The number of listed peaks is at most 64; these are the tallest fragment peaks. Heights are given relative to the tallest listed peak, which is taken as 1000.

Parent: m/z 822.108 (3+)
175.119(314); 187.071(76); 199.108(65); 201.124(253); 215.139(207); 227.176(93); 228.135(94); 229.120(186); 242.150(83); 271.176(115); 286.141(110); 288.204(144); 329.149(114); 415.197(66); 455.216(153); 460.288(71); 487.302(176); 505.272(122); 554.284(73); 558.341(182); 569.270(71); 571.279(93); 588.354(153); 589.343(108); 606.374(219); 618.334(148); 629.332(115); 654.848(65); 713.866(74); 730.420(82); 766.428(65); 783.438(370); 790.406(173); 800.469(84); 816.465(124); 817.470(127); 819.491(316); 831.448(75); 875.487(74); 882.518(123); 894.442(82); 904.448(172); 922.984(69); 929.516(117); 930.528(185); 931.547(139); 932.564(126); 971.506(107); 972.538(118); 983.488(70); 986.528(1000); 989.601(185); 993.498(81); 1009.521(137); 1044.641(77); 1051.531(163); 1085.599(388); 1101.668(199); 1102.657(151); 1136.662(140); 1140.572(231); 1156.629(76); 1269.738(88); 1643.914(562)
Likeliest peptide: (+57.02)-IVKGLDNPDLDAAVGEELAAQLR
Estimated confidence: long shot
Other candidates: IVKGLDNPD(+57.02)LDAAVGEELAAQLR - long shot; IVKGLD(+57.02)NPDLDAAVGEELAAQLR - long shot; IVK(+57.02)GLDNPDLDAAVGEELAAQLR - long shot
Same sequence; the site is what is uncertain.
Peak labels (top candidate):
175.119,y1
288.204,y2
487.302,y4
558.341,y5
800.469,y7
929.516,y8
986.528,y9
1085.599,y10
1156.629,y11
1009.521,b9
505.272,b9++
654.848,b12++
271.176,y2-NH3
783.438,y7-NH3
228.135,int(AVG)
242.150,int(AAV)
286.141,int(GLD)

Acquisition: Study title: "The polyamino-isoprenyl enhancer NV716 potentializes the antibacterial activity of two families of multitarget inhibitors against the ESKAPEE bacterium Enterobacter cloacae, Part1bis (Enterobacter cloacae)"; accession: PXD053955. Species: Enterobacter cloacae. Recorded for this sample: strain: ATCC 23355; material: cell lysate; extract: streptavidin enrichment of click-labelled proteins. Enzyme used for proteolysis: trypsin. Acquired on Q Exactive Plus. Fragments with a clear isotope pattern were recalculated as singly charged ions.